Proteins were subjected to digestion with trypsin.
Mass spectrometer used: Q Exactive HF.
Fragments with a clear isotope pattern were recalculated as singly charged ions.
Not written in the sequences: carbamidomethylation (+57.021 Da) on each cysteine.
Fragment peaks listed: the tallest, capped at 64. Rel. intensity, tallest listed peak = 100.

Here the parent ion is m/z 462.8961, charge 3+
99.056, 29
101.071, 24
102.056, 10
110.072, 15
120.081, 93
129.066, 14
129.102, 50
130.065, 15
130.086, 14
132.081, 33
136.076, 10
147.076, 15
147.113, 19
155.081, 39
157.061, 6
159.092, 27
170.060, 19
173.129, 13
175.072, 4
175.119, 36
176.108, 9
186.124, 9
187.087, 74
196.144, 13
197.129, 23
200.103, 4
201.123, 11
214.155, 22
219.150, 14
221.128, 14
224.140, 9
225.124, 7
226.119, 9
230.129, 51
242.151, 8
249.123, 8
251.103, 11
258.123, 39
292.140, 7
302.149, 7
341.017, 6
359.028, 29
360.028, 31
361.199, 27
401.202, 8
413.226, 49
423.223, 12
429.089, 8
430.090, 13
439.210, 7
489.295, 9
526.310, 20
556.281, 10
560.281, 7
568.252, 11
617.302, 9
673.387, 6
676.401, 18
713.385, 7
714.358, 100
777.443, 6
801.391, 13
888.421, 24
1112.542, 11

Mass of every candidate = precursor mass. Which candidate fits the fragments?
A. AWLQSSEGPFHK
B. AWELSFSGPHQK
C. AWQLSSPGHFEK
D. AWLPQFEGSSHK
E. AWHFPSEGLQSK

It's C: AWQLSSPGHFEK. Matches (b and y ions) = 6 for A, 2 for B, 9 for C, 2 for D and 3 for E.

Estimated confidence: firm, 99%
Fragment ions:
101.07  immonium Q
102.06  immonium E
110.07  immonium H
120.08  immonium F
129.10  y1-H2O
130.09  y1-NH3
147.11  y1
159.09  immonium W
230.13  a2
258.12  b2
292.14  PGH internal
401.20  y7(2+)
423.22  y3
439.21  PGHF internal
556.28  y10-H2O(2+)
560.28  y4
568.25  PGHFE internal
617.30  y5
714.36  y6
801.39  y7
888.42  y8
1112.54  y10-NH3